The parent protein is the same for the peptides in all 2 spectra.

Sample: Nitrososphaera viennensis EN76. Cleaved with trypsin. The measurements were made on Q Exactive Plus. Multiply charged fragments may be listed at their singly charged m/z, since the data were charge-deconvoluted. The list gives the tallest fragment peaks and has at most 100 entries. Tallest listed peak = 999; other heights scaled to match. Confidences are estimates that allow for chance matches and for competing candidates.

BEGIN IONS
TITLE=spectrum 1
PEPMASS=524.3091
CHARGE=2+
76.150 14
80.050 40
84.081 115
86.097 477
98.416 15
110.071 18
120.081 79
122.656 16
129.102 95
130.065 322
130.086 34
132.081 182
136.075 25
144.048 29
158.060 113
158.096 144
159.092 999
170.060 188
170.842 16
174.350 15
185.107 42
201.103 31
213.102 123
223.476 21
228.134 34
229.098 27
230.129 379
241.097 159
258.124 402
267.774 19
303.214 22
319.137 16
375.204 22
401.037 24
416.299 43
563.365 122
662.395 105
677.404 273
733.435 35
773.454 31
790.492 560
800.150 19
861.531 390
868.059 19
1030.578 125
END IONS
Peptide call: WALNFIRK, very high, 99%
Annotation:
* 159.09 = imm(W)
* 790.49 = y6
* 86.10 = imm(L/I)
* 258.12 = b2
* 861.53 = y7
* 230.13 = a2
* 677.40 = y5
* 563.37 = y4
* 84.08 = imm(K-NH3)
* 129.10 = y1-H2O
* 120.08 = imm(F)
* 416.30 = y3
* 228.13 = internal-LN
* 130.09 = y1-NH3
* 375.20 = internal-LNF
* 303.21 = y2

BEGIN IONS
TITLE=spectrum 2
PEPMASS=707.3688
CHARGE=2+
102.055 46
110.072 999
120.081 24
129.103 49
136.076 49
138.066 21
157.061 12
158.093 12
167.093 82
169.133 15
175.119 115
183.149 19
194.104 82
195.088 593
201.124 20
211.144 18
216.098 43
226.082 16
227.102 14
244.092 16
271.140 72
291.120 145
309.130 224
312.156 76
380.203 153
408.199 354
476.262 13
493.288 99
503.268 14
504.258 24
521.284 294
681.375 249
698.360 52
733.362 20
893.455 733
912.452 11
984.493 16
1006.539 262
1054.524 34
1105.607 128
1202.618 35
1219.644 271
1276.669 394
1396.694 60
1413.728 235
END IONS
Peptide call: HGNVLPDVYLMR, very high, 99%
Annotation:
* 110.07 = imm(H)
* 893.46 = y7
* 195.09 = b2
* 1276.67 = y11
* 408.20 = b4
* 521.28 = b5
* 1219.64 = y10
* 1006.54 = y8
* 681.38 = y5
* 1413.73 = prec
* 309.13 = b3
* 380.20 = a4
* 291.12 = b3-H2O
* 1105.61 = y9
* 175.12 = y1
* 493.29 = a5
* 167.09 = a2
* 312.16 = internal-PDV
* 271.14 = internal-GNV
* 698.36 = prec-H2O(2+)
* 136.08 = imm(Y)
* 1202.62 = y10-NH3
* 504.26 = b5-NH3
* 733.36 = b7
* 183.15 = internal-LP-CO
* 211.14 = internal-LP
* 503.27 = b5-H2O
* 158.09 = y1-NH3

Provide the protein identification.
Putative GTP binding protein (NVIE_006170, A0A060HHK9).

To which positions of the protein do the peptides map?
WALNFIRK (291-298), HGNVLPDVYLMR (339-350).

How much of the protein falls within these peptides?
The peptides cover 20 of the 403 residues, i.e. 5%.